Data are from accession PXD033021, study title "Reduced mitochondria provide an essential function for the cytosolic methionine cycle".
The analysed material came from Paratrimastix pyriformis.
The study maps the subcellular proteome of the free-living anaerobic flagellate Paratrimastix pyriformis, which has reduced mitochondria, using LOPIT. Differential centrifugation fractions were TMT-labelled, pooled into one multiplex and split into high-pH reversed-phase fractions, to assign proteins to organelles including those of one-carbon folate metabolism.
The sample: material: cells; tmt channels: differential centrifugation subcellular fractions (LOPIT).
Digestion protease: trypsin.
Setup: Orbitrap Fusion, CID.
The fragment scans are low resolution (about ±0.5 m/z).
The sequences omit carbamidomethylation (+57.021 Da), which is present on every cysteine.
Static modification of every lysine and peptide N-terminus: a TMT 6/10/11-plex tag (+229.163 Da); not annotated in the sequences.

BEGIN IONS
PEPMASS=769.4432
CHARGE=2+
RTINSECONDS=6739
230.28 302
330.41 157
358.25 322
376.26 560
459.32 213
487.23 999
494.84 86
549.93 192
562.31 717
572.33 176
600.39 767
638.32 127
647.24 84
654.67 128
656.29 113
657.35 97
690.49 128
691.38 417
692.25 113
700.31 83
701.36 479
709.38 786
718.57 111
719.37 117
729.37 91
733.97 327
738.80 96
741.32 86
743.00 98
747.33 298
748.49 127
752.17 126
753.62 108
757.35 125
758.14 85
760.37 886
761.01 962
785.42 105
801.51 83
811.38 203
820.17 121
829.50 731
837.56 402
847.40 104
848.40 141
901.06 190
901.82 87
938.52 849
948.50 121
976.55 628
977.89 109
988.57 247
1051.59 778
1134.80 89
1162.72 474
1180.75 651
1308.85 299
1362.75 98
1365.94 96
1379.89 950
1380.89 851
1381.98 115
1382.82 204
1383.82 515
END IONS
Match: QELTQFWK - 0.99
Modified residues: only the fixed ones
Molecular formula: C67[13C]8H114N14[15N]2O18
Calculated monoisotopic mass: 1536.8706 Da
Error: +0.8 ppm
Bond coverage: 7 of 7
Species: Paratrimastix pyriformis
Precursor neutral mass: 1536.872 Da
Order not fixed by the main ion series: none
What each peak is:
mz,ion
358.25,b1
376.26,y1
459.32,a2
487.23,b2
562.31,y2
572.33,a3
600.39,b3
691.38,y3-H2O
692.25,y3-H2O isotope
701.36,b4
709.38,y3
760.37,precursor-H2O^2
801.51,a5
811.38,b5-H2O
829.50,b5
837.56,y4
938.52,y5
948.50,a6
976.55,b6
1051.59,y6
1162.72,b7
1180.75,y7